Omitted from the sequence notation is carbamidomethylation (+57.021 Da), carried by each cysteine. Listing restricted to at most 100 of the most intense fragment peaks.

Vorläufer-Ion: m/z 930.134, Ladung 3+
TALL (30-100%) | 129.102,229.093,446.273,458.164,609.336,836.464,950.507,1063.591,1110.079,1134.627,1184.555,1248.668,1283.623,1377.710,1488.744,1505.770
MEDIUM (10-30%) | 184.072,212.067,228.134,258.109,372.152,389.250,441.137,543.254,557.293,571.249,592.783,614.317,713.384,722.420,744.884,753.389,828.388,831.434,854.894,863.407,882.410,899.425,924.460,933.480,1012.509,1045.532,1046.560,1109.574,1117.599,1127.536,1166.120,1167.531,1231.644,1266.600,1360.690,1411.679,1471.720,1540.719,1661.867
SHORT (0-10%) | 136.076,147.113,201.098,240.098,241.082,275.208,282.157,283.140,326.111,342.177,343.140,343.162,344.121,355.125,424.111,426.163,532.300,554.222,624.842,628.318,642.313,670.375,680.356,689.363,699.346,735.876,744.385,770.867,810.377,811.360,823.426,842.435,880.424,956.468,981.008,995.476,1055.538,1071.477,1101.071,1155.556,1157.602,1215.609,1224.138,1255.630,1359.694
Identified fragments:
y1 +K: 147.11
y2 +K: 275.21
y3 +N: 389.25
y4 +G: 446.27
y5 +Y: 609.34
y6 +L: 722.42
y7 +N: 836.46
y8 +N: 950.51
y9 +I: 1063.59
y9^2: 532.30
y10 +A: 1134.63
y11 +N: 1248.67
y11^2: 624.84
y12 +E: 1377.71
y12^2: 689.36
y13 +Q: 1505.77
y13^2: 753.39
y15 +GV: 1661.87
y15^2: 831.43
y18^2 +ALN[Deamidated]: 981.01
y19^2 +E: 1045.53
y20^2 +K: 1109.57
y21^2 +I: 1166.12
b2 +NN: 229.09
b3 +N: 343.14
b4 +D: 458.16
b5 +I: 571.25
b6 +K: 699.35
b7 +E: 828.39
b8 +A: 899.43
b9 +L: 1012.51
b10 +N[Deamidated]: 1127.54
b11 +G: 1184.56
b11^2: 592.78
b12 +V: 1283.62
b12^2: 642.31
b13 +Q: 1411.68
b14 +E: 1540.72
b14^2: 770.87
b16^2 +NA: 863.41
y1-H2O: 129.10
y8-NH3: 933.48
y9-NH3: 1046.56
y10-NH3: 1117.60
y11-NH3: 1231.64
y12-H2O: 1359.69
y12-NH3: 1360.69
y12-H2O^2: 680.36
y13-NH3: 1488.74
y13-H2O^2: 744.39
y13-NH3^2: 744.88
y20-NH3^2: 1101.07
y21-NH3^2: 1157.60
b2-NH3: 212.07
b3-NH3: 326.11
b4-NH3: 441.14
b5-NH3: 554.22
b7-H2O: 810.38
b7-NH3: 811.36
b9-NH3: 995.48
b11-NH3: 1167.53
b12-NH3: 1266.60
b16-NH3^2: 854.89
a2: 201.10
a5: 543.25
a12: 1255.63
precursor-NH3^3: 924.46
internal VQ: 228.13
internal QE-H2O: 240.10
internal QE: 258.11
internal INN: 342.18
internal NDI: 343.16
internal NND: 344.12
internal QEN: 372.15
immonium Y: 136.08
y20^2 iso1: 1110.08
Proposed peptides:
* NNNDIKEALN[Deamidated]GVQENAINNLYGNKK [99%]
Molecular formula: C117H190N36O43
Intensity explained: 88%
Neutral mass: 2787.380 Da
Stretches of unproven order: none

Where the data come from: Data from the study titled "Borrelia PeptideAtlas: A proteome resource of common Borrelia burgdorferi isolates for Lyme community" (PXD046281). The sample was obtained from Borreliella burgdorferi. The sample: run type: fraction series; strain: B31-5A4; extract: total proteome, high pH reversed-phase fractionation; fraction: fraction 5.